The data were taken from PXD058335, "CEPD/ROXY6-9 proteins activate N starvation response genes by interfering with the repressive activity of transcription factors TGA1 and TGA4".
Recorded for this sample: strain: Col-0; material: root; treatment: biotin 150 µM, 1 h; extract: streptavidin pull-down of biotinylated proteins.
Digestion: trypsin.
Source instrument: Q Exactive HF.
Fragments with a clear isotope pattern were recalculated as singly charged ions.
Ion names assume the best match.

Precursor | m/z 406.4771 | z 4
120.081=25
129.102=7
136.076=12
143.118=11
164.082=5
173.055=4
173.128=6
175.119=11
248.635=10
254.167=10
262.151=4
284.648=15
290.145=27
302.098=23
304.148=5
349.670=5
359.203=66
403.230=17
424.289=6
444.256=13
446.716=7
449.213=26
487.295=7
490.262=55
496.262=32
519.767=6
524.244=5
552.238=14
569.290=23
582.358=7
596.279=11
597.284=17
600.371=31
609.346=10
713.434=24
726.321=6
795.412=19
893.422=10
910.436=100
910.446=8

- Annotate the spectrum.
  175.119 y1, 262.151 y2, 359.203 y3, 496.262 y4, 248.635 y4^2, 609.346 y5, 795.412 y7, 910.436 y8, 304.148 y8^3, 600.371 b6, 446.716 y8-18^2, 424.289 b4-18, 582.358 b6-18, 173.055 int N[Deamidated]G, 302.098 int N[Deamidated]GE

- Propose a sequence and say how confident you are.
  KVLTTGIN[Deamidated]GELHPSR [secure]

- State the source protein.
  Phenylalanine ammonia-lyase 2 (PAL2, P45724), residues 547 to 561 (other genes whose proteins hold it: 2).

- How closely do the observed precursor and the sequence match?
  We calculate m/z 406.4770, so the error is +0.3 ppm.

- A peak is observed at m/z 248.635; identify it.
  The ion y4^2 accounts for m/z 248.635: the last 4 residues (HPSR), charge 2+.